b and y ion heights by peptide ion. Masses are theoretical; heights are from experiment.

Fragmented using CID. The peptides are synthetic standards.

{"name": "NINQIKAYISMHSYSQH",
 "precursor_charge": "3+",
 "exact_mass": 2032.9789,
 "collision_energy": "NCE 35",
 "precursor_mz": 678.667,
 "masses": [228.134, 284.135, 311.135, 342.177, 356.211, 371.167, 379.664, 391.730, 445.185, 470.236, 473.261, 488.701, 529.803, 534.231, 545.243, 573.319, 583.320, 621.263, 626.774, 662.293, 707.369, 711.415, 726.340, 750.885, 758.322, 782.452, 782.882, 832.417, 846.912, 875.933, 889.362, 903.933, 939.962, 945.515, 960.475, 976.394, 1058.599, 1089.478, 1145.631, 1252.542, 1276.672, 1323.579, 1413.731, 1451.674, 1564.758, 1663.826],
 "heights": [5, 1, 1, 2, 5, 8, 10, 1, 3, 7, 1, 7, 1, 7, 6, 5, 9, 37, 8, 11, 16, 2, 23, 16, 30, 15, 15, 11, 6, 11, 8, 100, 67, 8, 2, 14, 6, 4, 5, 2, 8, 3, 1, 1, 1, 1],
 "annotation": ["b2", "y2", "y5 2+", "b3", "b6 2+", "y3", "y6 2+", "b7 2+", "y7 2+", "b4", "b8 2+", "y8 2+", "b9 2+", "y4", "y9 2+", "b10 2+", "b5", "y5", "y10 2+", "y11 2+", "b12 2+", "b6", "y12 2+", "b13 2+", "y6", "b7", "y13 2+", "b14 2+", "y14 2+", "b15 2+", "y7", "y15 2+", "b16 2+", "b8", "y16 2+", "y8", "b9", "y9", "b10", "y10", "b11", "y11", "b12", "y12", "y13", "b14"]}

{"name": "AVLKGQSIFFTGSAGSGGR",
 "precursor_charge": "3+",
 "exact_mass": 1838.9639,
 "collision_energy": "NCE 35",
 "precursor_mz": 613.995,
 "masses": [175.119, 188.601, 217.111, 232.140, 235.160, 284.197, 289.162, 296.146, 324.657, 375.180, 376.194, 399.248, 412.292, 433.215, 448.715, 469.313, 472.782, 504.252, 522.249, 546.316, 591.284, 596.840, 625.351, 648.306, 668.867, 684.404, 686.336, 704.385, 732.896, 749.354, 776.412, 797.488, 804.923, 833.433, 835.436, 896.422, 944.556, 1043.490, 1091.625, 1192.672, 1249.694, 1336.726],
 "heights": [1, 1, 1, 1, 1, 2, 16, 1, 1, 5, 20, 1, 4, 100, 8, 1, 10, 19, 14, 22, 23, 55, 7, 44, 11, 5, 5, 66, 32, 18, 27, 19, 6, 4, 6, 6, 11, 4, 5, 1, 1, 1],
 "annotation": ["y1", "y4 2+", "y5 2+", "y2", "b5 2+", "b3", "y3", "y7 2+", "y8 2+", "y9 2+", "y4", "b8 2+", "b4", "y5", "y10 2+", "b5", "b9 2+", "y6", "y11 2+", "b10 2+", "y7", "b11 2+", "b12 2+", "y8", "b13 2+", "b7", "y14 2+", "b14 2+", "b15 2+", "y9", "b16 2+", "b8", "b17 2+", "b18 2+", "y17 2+", "y10", "b9", "y11", "b10", "b11", "b12", "b13"]}

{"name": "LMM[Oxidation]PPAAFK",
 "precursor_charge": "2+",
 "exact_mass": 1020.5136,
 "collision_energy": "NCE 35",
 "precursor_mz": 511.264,
 "masses": [147.113, 245.132, 267.158, 294.181, 365.218, 389.202, 392.167, 436.255, 454.722, 489.220, 533.308, 586.273, 630.361, 728.347, 777.396, 875.415, 908.437],
 "heights": [2, 21, 5, 6, 6, 83, 34, 3, 35, 36, 7, 6, 100, 5, 70, 8, 3],
 "annotation": ["y1", "b2", "y5 2+", "y2", "y3", "y7 2+", "b3", "y4", "y8 2+", "b4", "y5", "b5", "y6", "b7", "y7", "b8", "y8"]}

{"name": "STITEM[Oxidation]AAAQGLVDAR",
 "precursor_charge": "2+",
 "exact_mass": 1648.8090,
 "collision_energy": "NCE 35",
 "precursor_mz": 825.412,
 "masses": [246.156, 302.171, 361.183, 403.219, 415.230, 460.251, 486.267, 532.261, 559.785, 573.336, 624.306, 630.357, 674.830, 679.297, 731.372, 750.334, 758.416, 821.371, 829.453, 892.408, 900.490, 971.527, 1020.467, 1077.488, 1118.562, 1190.572, 1247.605, 1289.641, 1348.653, 1404.667, 1461.737, 1475.705],
 "heights": [18, 1, 57, 2, 1, 46, 1, 3, 1, 14, 3, 100, 18, 5, 17, 13, 57, 1, 4, 20, 35, 21, 43, 10, 22, 35, 7, 60, 6, 15, 1, 9],
 "annotation": ["y2", "b3", "y3", "b4", "y8 2+", "y4", "y10 2+", "b5", "y11 2+", "y5", "y12 2+", "y6", "y13 2+", "b6", "y14 2+", "b7", "y7", "b8", "y8", "b9", "y9", "y10", "b10", "b11", "y11", "b12", "y12", "b13", "y13", "b14", "y14", "b15"]}

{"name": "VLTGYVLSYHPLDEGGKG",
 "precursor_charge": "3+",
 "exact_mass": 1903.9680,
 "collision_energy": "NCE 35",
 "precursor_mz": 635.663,
 "masses": [204.134, 213.160, 224.114, 261.156, 314.207, 318.177, 338.169, 371.229, 386.695, 447.220, 455.225, 534.292, 536.757, 562.247, 567.303, 580.273, 636.815, 672.372, 675.331, 686.349, 746.445, 767.880, 772.384, 794.406, 796.391, 833.477, 846.915, 851.428, 903.457, 909.442, 915.475, 996.540, 1072.506, 1133.599, 1159.538, 1272.622, 1343.736],
 "heights": [1, 3, 1, 1, 1, 1, 1, 1, 2, 3, 2, 2, 2, 1, 1, 10, 1, 1, 1, 13, 2, 9, 6, 1, 16, 1, 100, 1, 4, 1, 1, 1, 1, 1, 1, 1, 1],
 "annotation": ["y2", "b2", "y5 2+", "y3", "b3", "y4", "y7 2+", "b4", "y8 2+", "y5", "y9 2+", "b5", "y10 2+", "y6", "b10 2+", "y11 2+", "y12 2+", "b12 2+", "y7", "y13 2+", "b7", "y14 2+", "y8", "b14 2+", "y15 2+", "b8", "y16 2+", "b16 2+", "y17 2+", "y9", "b17 2+", "b9", "y10", "b10", "y11", "y12", "b12"]}

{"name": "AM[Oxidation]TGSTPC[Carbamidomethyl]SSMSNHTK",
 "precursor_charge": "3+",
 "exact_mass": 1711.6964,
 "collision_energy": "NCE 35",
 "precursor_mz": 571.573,
 "masses": [219.080, 248.160, 250.135, 293.651, 320.127, 359.171, 377.149, 385.219, 402.687, 446.203, 464.181, 499.262, 526.218, 586.294, 625.269, 662.281, 668.785, 697.295, 717.335, 733.279, 747.819, 783.803, 804.367, 821.337, 822.312, 891.399, 909.344, 996.376, 1051.430, 1148.482, 1214.449, 1249.530],
 "heights": [8, 1, 1, 1, 2, 1, 1, 1, 1, 2, 1, 2, 1, 2, 3, 1, 4, 28, 2, 1, 100, 1, 2, 1, 1, 2, 1, 1, 1, 1, 1, 1],
 "annotation": ["b2", "y2", "y4 2+", "y5 2+", "b3", "y6 2+", "b4", "y3", "y7 2+", "y8 2+", "b5", "y4", "y9 2+", "y5", "y11 2+", "b7", "y12 2+", "y13 2+", "y6", "b14 2+", "y14 2+", "b15 2+", "y7", "y15 2+", "b8", "y8", "b9", "b10", "y9", "y10", "b12", "y11"]}

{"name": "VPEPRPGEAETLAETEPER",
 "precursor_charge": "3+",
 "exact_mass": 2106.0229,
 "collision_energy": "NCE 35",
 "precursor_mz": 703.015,
 "masses": [201.111, 290.166, 304.162, 316.156, 326.171, 367.203, 380.677, 401.214, 416.196, 423.224, 431.725, 467.243, 472.738, 523.262, 530.257, 531.764, 579.325, 582.288, 587.783, 623.302, 631.305, 638.830, 674.349, 676.378, 687.823, 716.334, 733.399, 738.870, 760.347, 764.860, 789.394, 831.384, 853.915, 862.442, 891.437, 902.442, 933.479, 944.468, 955.958, 966.963, 1004.485, 1045.516, 1062.521, 1163.569, 1174.559, 1245.596, 1276.653, 1347.690, 1476.733, 1528.713],
 "heights": [1, 1, 1, 3, 5, 1, 1, 39, 3, 1, 1, 2, 2, 6, 27, 17, 5, 25, 2, 2, 61, 50, 42, 3, 4, 1, 2, 53, 77, 3, 29, 100, 44, 3, 48, 2, 8, 16, 24, 5, 19, 8, 9, 6, 1, 1, 5, 2, 1, 1],
 "annotation": ["y3 2+", "b5 2+", "y2", "y5 2+", "b3", "b7 2+", "y6 2+", "y3", "y7 2+", "b4", "b8 2+", "b9 2+", "y8 2+", "y9 2+", "y4", "b10 2+", "b5", "b11 2+", "y10 2+", "y11 2+", "y5", "b12 2+", "b13 2+", "b6", "y12 2+", "y13 2+", "b7", "b14 2+", "y6", "y14 2+", "b15 2+", "y7", "b16 2+", "b8", "y16 2+", "b17 2+", "b9", "y8", "y17 2+", "b18 2+", "y18 2+", "y9", "b10", "b11", "y10", "y11", "b12", "b13", "b14", "y14"]}

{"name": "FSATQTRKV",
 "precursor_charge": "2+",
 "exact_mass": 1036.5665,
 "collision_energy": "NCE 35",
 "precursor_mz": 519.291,
 "masses": [235.108, 246.181, 252.169, 306.145, 316.198, 366.722, 396.704, 402.240, 402.282, 407.193, 445.756, 460.751, 503.330, 535.251, 631.389, 636.299, 732.436, 792.400, 803.473, 890.505, 920.495],
 "heights": [23, 8, 1, 5, 3, 23, 7, 100, 100, 10, 89, 42, 47, 5, 47, 2, 53, 20, 49, 7, 2],
 "annotation": ["b2", "y2", "y4 2+", "b3", "y5 2+", "y6 2+", "b7 2+", "y7 2+", "y3", "b4", "y8 2+", "b8 2+", "y4", "b5", "y5", "b6", "y6", "b7", "y7", "y8", "b8"]}